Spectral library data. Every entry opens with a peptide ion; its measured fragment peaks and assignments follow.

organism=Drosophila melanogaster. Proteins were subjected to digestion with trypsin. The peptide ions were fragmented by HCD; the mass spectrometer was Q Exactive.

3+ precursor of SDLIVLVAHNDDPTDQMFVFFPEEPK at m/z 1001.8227
- 101.071|0.14 = imm Q
- 110.072|0.15 = imm H
- 120.081|0.54 = imm F
- 129.102|0.23 = y1-H2O
- 136.075|0.24
- 147.113|0.15 = y1
- 199.108|0.18 = internal-PT
- 199.180|0.18 = internal-LI-CO
- 201.123|0.15
- 226.155|0.16 = y2-H2O
- 227.103|0.22 = internal-PE
- 227.176|0.30 = internal-LI
- 244.165|0.65 = y2
- 314.134|0.14 = internal-DPT
- 316.150|0.66 = b3
- 322.186|0.35
- 326.242|0.28 = internal-LIV
- 331.161|0.14
- 355.198|0.30 = y3-H2O
- 356.145|0.43 = internal-PEE
- 429.233|0.38 = b4
- 442.195|0.22 = internal-PTDQ
- 528.307|0.26 = b5
- 534.267|0.45
- 553.201|0.14
- 599.303|1.00 = y5
- 641.382|0.14 = b6
- 746.372|0.52 = y6
- 765.348|0.13
- 893.435|0.45 = y7
- 895.421|0.13
- 992.502|0.30 = y8
- 1080.516|0.31
- 1139.577|0.41 = y9
- 1177.586|0.14
- 1236.600|0.19
- 1270.609|0.13 = y10
- 1292.653|0.43 = b12
- 1364.662|0.16
- 1365.669|0.16
Confidence in the match: secure, 99%

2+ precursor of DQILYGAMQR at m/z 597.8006
- 102.055|0.03
- 104.053|0.02 = imm M
- 129.066|0.04 = internal-GA
- 129.102|0.05
- 133.061|0.31
- 136.075|0.05 = imm Y
- 158.092|0.02 = y1-NH3
- 175.119|0.12 = y1
- 184.072|0.02
- 197.128|0.03
- 199.180|0.04 = internal-IL-CO
- 209.055|0.03
- 210.039|0.02
- 215.139|0.02
- 216.097|0.06 = a2
- 226.082|0.06 = b2-H2O
- 227.066|0.15 = b2-NH3
- 227.175|0.02 = internal-IL
- 244.092|1.00 = b2
- 260.106|0.04 = internal-MQ
- 268.140|0.02
- 286.151|0.07 = y2-NH3
- 292.129|0.03 = internal-YGA
- 303.178|0.02 = y2
- 312.154|0.05
- 339.165|0.02 = b3-H2O
- 340.150|0.04 = b3-NH3
- 357.176|0.24 = b3
- 400.165|0.02
- 417.190|0.04 = y3-NH3
- 434.216|0.03 = y3
- 470.260|0.02 = b4
- 505.258|0.04 = y4
- 545.253|0.02 = y5-NH3
- 562.276|0.31 = y5
- 708.315|0.03 = y6-NH3
- 725.338|0.57 = y6
- 821.395|0.02 = y7-NH3
- 838.422|0.51 = y7
- 951.505|0.23 = y8
Confidence in the match: secure, 99%

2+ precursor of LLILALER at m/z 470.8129
- 110.071|0.28
- 112.076|0.08
- 120.081|0.43
- 129.102|0.13
- 130.086|0.05
- 136.076|0.11
- 147.113|0.06
- 157.133|0.04 = internal-LA-CO
- 158.092|0.04 = y1-NH3
- 159.092|0.10
- 170.154|0.07
- 175.119|0.41 = y1
- 177.102|0.14
- 185.128|0.07 = internal-LA
- 187.144|0.22
- 197.129|0.06
- 199.180|1.00 = a2
- 205.097|0.05
- 207.112|0.05
- 215.139|0.04 = internal-LE-CO
- 225.160|0.04
- 227.175|0.69 = b2
- 233.165|0.06
- 243.134|0.05 = internal-LE
- 269.126|0.06
- 269.160|0.07
- 272.173|0.04
- 287.134|0.08 = y2-NH3
- 298.212|0.12 = internal-ILA
- 304.160|0.06 = y2
- 340.259|0.08 = b3
- 393.297|0.07
- 400.218|0.06 = y3-NH3
- 417.245|0.12 = y3
- 488.282|0.50 = y4
- 601.366|0.78 = y5
- 659.324|0.08
- 714.450|0.92 = y6
- 827.533|0.15 = y7
- 845.404|0.06
Confidence in the match: probable, 90%

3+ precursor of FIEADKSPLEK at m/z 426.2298
- 110.072|0.22
- 120.081|1.00 = imm F
- 129.102|0.95 = y1-H2O
- 130.086|0.20 = y1-NH3
- 136.076|0.13
- 147.113|0.33 = y1
- 166.062|0.10
- 173.092|0.08
- 173.128|0.10
- 175.119|0.09
- 185.165|0.46
- 201.124|0.13
- 212.103|0.11
- 215.139|0.10
- 226.119|0.13
- 226.154|0.16
- 233.165|0.30 = a2
- 237.134|0.16
- 243.132|0.08
- 244.129|0.08
- 244.166|0.27
- 253.092|0.09
- 258.145|0.17 = y2-H2O
- 261.158|0.11 = b2
- 276.155|0.16 = y2
- 292.181|0.25
- 346.176|0.08
- 352.161|0.14
- 358.208|0.31
- 389.243|0.08 = y3
- 401.175|0.09
- 448.256|0.09
- 465.243|0.08
- 486.295|0.21 = y4
- 499.760|0.09 = y9-H2O 2+
- 573.324|0.09 = y5
- 587.242|0.20
- 594.287|0.09
- 639.333|0.32
- 652.341|0.09
Confidence in the match: secure, 98%

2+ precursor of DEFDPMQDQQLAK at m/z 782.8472
- 101.071|0.10 = imm Q
- 110.071|0.10
- 120.081|1.00 = imm F
- 129.102|0.16 = y1-H2O
- 130.086|0.08 = y1-NH3
- 136.075|0.38
- 147.112|0.13 = y1
- 165.069|0.08
- 173.128|0.18
- 175.120|0.10
- 182.081|0.09
- 185.092|0.14
- 201.123|0.09 = y2-NH3
- 203.102|0.23
- 217.081|0.33 = a2
- 218.149|0.10 = y2
- 221.128|0.08
- 223.107|0.09
- 233.092|0.09
- 235.107|0.10
- 245.076|0.39 = b2
- 249.123|0.11
- 251.102|0.17
- 265.118|0.10
- 283.128|0.16
- 318.145|0.10
- 348.156|0.10
- 349.158|0.11
- 380.159|0.15
- 381.163|0.15
- 482.210|0.10
- 500.221|0.07
- 529.767|0.13 = y9 2+
- 583.259|0.08
- 591.291|0.08
- 820.359|0.09
- 830.436|0.10 = y7
- 933.444|0.10
- 961.477|0.07 = y8
- 1058.530|0.26 = y9
Confidence in the match: secure, 99%